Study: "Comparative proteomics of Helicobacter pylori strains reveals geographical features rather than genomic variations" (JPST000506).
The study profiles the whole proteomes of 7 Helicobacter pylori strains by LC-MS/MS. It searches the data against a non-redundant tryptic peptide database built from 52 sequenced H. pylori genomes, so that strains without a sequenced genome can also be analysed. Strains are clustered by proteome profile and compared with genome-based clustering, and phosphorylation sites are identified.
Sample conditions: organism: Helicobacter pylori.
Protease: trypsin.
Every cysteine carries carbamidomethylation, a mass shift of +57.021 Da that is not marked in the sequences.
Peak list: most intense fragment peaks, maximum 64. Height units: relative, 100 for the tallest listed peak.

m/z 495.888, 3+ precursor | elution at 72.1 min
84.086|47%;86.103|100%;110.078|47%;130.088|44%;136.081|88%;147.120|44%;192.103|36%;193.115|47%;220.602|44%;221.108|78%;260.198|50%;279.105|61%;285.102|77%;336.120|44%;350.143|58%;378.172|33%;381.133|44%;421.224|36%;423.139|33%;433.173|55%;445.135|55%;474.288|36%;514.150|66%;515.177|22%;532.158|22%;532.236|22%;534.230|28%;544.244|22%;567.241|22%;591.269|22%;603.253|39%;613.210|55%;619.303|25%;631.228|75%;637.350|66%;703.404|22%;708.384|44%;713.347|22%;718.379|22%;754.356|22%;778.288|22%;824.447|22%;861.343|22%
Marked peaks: 260.198 -> y2 +IK; 474.288 -> y4 +DV; 637.350 -> y5 +Y; 708.384 -> y6 +A; 285.102 -> b2 +M[Oxidation]H; 445.135 -> b3 +C; 532.158 -> b4 +S; 631.228 -> b5 +V; 130.088 -> y1-NH3; 381.133 -> b3-CH4SO; 514.150 -> b4-H2O; 613.210 -> b5-H2O
Proposed peptide: M[Oxidation]HCSVM[Oxidation]AYDVIK - 0.99
Calculated mass: 1484.6462 Da | Cleavages seen: 8 of 11